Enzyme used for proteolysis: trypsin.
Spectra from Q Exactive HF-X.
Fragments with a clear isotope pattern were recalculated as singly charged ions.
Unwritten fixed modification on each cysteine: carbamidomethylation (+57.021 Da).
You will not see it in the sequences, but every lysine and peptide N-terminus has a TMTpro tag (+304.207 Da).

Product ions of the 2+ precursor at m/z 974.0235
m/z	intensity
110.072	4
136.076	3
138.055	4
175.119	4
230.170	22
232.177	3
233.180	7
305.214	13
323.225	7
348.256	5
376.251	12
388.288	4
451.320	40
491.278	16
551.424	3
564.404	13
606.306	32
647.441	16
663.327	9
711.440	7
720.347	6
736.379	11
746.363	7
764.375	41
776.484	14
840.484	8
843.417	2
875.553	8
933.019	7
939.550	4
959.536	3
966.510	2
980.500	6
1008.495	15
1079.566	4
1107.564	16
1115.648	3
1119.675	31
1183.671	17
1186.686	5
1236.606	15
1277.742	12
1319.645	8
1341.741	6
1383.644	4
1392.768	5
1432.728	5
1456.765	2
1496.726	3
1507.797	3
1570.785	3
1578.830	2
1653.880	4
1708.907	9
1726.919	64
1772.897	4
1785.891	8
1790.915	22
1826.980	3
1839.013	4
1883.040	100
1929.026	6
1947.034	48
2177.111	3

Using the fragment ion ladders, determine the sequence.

At charge 2+, a precursor m/z of 974.0235 gives a neutral mass of 1946.032 Da.

y fragments, read from the C-terminus, starting with one water and one proton (19.018):
y1 451.320: +432.302 = K(+304.21)
y2 564.404: +113.084 = L/I
y3 711.440: +147.036 = M(+15.99)
y4 840.484: +129.044 = E
y5 939.550: +99.066 = V
y7 1183.671: +244.121 = a gap, perhaps F + P, or L/I + M
y9 1341.741: +158.070 = a gap, perhaps A + S, or G + T
y10 1456.765: +115.024 = D
Remaining mass between the last y ion and MH+: 490.27 = a gap, perhaps W, or A + D, or E + G, after taking off the terminal +304.21

Start at 1.007 (a proton) and follow the b series from the N-terminus:
b1 376.251: +375.244 = A with the terminal +304.21
b2 491.278: +115.027 = D
b3 606.306: +115.028 = D
b4 663.327: +57.021 = G
b5 764.375: +101.048 = T
b7 1008.495: +244.120 = a gap, perhaps F + P, or L/I + M
b8 1107.564: +99.069 = V
b9 1236.606: +129.042 = E
b10 1383.644: +147.038 = M(+15.99)
b11 1496.726: +113.082 = L/I
Between the last b ion and the whole peptide (MH+ - H2O): 432.30 = K(+304.21)

The steps fix ADDGT<gap 244.120>VEM(ox)LK, where a mass stands for residues that they leave open. L stands for leucine or isoleucine, which have the same mass.

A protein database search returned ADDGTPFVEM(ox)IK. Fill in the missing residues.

The gap of 244.120 is PF, calculated 244.121.
Peptide mass: 1946.032 Da (calculated).

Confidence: 99%
Fragment assignments: 451.32 y1+; 564.40 y2+; 711.44 y3+; 840.48 y4+; 939.55 y5+; 1183.67 y7+; 1341.74 y9+; 1456.77 y10+; 376.25 b1+; 491.28 b2+; 606.31 b3+; 663.33 b4+; 764.38 b5+; 1008.50 b7+; 1107.56 b8+; 1236.61 b9+; 1383.64 b10+; 1496.73 b11+; 647.44 y3-CH4SO+; 776.48 y4-CH4SO+; 875.55 y5-CH4SO+; 1119.68 y7-CH4SO+; 1277.74 y9-CH4SO+; 1392.77 y10-CH4SO+; 1507.80 y11-CH4SO+; 746.36 b5-H2O+; 843.42 b6-H2O+; 1319.65 b10-CH4SO+; 1432.73 b11-CH4SO+; 348.26 a1+; 736.38 a5+; 980.50 a7+; 1079.57 a8+; 1947.03 p+; 305.21 tag ion